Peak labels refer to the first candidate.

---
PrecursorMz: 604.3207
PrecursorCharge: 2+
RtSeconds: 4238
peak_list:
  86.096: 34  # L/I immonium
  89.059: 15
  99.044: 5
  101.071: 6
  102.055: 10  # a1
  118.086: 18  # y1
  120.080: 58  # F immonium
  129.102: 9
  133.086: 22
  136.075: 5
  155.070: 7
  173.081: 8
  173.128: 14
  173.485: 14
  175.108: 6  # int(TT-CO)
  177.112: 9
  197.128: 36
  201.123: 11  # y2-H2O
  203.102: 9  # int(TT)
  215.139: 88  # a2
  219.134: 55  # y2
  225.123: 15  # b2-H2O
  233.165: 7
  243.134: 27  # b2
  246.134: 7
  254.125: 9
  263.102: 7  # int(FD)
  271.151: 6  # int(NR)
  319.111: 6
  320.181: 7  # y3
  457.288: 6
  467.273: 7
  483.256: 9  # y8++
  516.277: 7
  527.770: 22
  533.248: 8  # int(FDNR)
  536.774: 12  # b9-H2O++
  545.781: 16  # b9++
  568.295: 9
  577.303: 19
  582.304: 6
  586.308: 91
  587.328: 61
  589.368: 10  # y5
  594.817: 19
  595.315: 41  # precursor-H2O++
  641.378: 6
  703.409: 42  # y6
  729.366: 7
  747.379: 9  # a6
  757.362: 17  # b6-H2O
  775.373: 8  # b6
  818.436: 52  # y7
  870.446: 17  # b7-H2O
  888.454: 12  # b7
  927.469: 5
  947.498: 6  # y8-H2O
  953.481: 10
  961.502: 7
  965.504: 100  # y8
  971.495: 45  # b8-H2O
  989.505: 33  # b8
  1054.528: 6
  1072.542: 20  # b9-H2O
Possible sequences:
* ELFDNRLTTV [high]
Calculated mass: 1206.6245 Da | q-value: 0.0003 | Protein: Leucine-rich repeat-containing protein 4B (LRRC4B, Q9NT99) | Organism: Homo sapiens

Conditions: The analysed material came from Homo sapiens. The sample: run type: fraction series; strain: SK-N-MC expressing HLA-A*02:01; material: cells; health: Ewing sarcoma; treatment: interferon gamma; dose: 100 IU/mL; time: 24 h; extract: HLA class I peptides (bb7.2 immunoprecipitation); fraction: 2. Measurement was carried out with no protease digestion. Instrument = Orbitrap Fusion; fragmentation = HCD.